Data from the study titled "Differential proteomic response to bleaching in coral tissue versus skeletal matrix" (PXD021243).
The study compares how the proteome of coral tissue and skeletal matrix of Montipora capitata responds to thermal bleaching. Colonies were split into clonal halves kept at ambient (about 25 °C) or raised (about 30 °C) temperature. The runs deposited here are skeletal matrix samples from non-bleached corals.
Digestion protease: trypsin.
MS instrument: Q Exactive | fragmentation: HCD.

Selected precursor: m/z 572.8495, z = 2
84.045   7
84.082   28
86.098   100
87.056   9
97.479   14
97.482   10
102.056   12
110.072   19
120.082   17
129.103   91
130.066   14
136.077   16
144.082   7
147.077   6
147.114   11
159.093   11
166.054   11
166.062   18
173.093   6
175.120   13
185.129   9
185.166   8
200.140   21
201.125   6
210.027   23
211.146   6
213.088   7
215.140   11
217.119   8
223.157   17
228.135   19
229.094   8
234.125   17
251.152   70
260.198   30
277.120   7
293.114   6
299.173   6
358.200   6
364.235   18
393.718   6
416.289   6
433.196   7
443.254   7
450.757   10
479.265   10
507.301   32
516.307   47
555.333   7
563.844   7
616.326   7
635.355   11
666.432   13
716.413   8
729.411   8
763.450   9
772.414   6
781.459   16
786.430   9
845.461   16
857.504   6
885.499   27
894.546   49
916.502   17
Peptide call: LHLDHLGVKI (prob. 99%)
Mods: none; Formula: C53H89N15O13; Monoisotopic mass: 1143.6764 Da; Measured neutral mass: 1143.684 Da; Termini: one end was not made by the enzyme
Peak annotations: 260.20 y2+ | 416.29 y4+ | 666.43 y6+ | 781.46 y7+ | 894.55 y8+ | 516.31 y9++ | 251.15 b2+ | 364.24 b3+ | 479.27 b4+ | 616.33 b5+ | 729.41 b6+ | 786.43 b7+ | 393.72 b7++ | 885.50 b8+ | 443.25 b8++ | 507.30 b9++ | 763.45 y7-H2O+ | 223.16 a2+ | 857.50 a8+ | 563.84 prec-H2O++ | 84.08 Imm-K-NH3 | 86.10 Imm-L/I | 110.07 Imm-H